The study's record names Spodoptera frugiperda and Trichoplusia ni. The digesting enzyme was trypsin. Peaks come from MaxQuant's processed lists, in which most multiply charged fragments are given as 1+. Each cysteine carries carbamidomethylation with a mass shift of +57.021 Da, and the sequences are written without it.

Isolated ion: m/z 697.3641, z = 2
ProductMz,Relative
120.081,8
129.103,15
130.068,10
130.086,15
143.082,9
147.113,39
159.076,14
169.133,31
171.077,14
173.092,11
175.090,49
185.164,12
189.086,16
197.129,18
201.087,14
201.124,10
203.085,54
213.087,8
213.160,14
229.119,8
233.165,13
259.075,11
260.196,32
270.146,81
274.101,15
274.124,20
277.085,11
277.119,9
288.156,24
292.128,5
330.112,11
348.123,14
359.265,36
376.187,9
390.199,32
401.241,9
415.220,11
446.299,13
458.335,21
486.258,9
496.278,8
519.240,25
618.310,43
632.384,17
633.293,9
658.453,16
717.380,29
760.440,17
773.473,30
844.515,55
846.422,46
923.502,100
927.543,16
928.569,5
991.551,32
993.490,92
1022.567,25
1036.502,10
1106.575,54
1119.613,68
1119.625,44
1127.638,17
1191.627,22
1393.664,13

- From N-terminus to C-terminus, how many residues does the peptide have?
  12 amino acid residues.

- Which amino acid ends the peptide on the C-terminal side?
  Lysine, written K.

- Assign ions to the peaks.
  993.490 (y8+), 270.146 (b3-H2O+), 1106.575 (y9+), 846.422 (y7+), 618.310 (y5+), 147.113 (y1+), 390.199 (y3+), 717.380 (y6+), 519.240 (y4+), 288.156 (b3+), 189.086 (b2+), 130.086 (y1-NH3+), 129.103 (y1-H2O+), 171.077 (b2-H2O+), 401.241 (b4+), 376.187 (internal FEV), 120.081 (Imm-F)

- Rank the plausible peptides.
  STVLFEVVENEK [high]